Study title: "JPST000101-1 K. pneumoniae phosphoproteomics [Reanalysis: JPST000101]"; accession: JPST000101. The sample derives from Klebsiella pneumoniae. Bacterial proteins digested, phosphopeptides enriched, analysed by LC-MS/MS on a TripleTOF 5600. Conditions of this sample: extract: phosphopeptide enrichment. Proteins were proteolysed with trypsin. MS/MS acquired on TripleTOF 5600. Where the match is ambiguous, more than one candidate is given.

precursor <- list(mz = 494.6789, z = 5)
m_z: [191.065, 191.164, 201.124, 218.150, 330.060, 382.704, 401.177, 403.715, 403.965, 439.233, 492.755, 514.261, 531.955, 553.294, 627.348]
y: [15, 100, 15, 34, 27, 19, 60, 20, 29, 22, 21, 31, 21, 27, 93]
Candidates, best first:
#1 REDLLHGGAHKTNQVLGQALLAK: 90%
Chemical formula: C107H181N35O32
Mass error: -1.2 ppm
Intensity explained: 51%
Backbone bonds with an ion: 6 of 22
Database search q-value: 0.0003
Identified fragments: y2-NH3 201.124; y2 218.150; b6++ 382.704; b3 401.177; b12+++ 439.233; b4 514.261; b5 627.348